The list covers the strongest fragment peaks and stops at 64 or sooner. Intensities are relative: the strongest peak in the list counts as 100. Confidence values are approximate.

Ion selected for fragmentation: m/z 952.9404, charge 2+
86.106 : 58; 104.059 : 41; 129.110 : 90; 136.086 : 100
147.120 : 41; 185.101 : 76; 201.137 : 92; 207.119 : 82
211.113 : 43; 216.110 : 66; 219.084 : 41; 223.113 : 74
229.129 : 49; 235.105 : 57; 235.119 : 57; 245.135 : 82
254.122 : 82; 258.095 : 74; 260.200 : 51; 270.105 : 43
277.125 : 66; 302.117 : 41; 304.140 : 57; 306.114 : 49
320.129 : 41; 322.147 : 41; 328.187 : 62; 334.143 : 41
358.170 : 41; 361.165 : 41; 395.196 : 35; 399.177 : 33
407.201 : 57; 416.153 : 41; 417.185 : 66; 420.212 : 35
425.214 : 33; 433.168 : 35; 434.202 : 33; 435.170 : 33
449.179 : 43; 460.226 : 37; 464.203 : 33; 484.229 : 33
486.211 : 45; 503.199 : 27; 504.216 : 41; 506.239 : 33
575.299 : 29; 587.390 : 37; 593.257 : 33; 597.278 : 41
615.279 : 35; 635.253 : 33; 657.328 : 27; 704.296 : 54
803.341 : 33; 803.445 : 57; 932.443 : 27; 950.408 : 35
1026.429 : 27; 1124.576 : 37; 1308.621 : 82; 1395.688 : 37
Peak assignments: 260.200 [y2]; 587.390 [y5]; 803.445 [y7]; 1124.576 [y10]; 1308.621 [y12]; 1395.688 [y13]; 235.105 [b2]; 207.119 [a2]
Peptide matches:
* YAGSMSPSSYASEVEVLK - high
Monoisotopic mass: 1903.8873 Da
Share of listed intensity explained: 14%
Bonds covered: 7 of 17
Observed mass: 1903.866 Da
Order taken from the database: Y1-A2, G3-M5, P7-S8, S9-A11, S12-E13, V14-V16, L17-K18

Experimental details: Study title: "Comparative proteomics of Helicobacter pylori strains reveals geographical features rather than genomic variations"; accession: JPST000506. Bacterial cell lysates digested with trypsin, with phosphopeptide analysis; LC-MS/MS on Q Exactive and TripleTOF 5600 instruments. Conditions of this sample: organism: Helicobacter pylori. Digestion protease: trypsin.